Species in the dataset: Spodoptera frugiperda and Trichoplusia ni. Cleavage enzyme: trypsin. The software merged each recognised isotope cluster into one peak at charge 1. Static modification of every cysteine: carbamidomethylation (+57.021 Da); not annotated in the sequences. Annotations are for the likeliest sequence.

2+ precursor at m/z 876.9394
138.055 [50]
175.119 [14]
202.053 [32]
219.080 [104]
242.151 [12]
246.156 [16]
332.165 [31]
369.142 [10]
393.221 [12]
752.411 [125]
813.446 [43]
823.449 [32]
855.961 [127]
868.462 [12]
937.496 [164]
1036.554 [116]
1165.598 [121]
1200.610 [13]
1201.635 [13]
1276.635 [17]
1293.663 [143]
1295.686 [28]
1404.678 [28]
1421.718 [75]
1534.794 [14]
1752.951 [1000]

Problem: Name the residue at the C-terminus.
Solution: Arginine, symbol R.

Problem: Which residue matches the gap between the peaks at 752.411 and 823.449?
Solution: The gap is 71.038, which matches alanine (A), residue mass 71.037.

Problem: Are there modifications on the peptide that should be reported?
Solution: Yep: oxidation on M2.

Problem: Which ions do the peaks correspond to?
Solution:
y1 +R: 175.119
y2 +A: 246.156
y3 +F: 393.221
y6 +PVY: 752.411
y7 +A: 823.449
y8 +N: 937.496
y9 +V: 1036.554
y10 +E: 1165.598
y11 +Q: 1293.663
y12 +Q: 1421.718
y13 +I: 1534.794
b2 +AM[Oxidation]: 219.080
b3 +I: 332.165
y11-NH3: 1276.635
y12-NH3: 1404.678
internal IQ: 242.151

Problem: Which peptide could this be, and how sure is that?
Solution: AM[Oxidation]IQQEVNAPVYFAR (confident)

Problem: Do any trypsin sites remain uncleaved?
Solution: No missed sites.

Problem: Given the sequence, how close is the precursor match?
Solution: -1.3 ppm, based on a calculated m/z of 876.9405.

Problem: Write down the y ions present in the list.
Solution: y1, y2, y3, y6, y7, y8, y9, y10, y11, y12 and y13.

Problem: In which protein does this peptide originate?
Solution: BOS complex subunit NCLN (LOC113502579, A0A7E5WIN3, Trichoplusia ni), residues 129 to 143.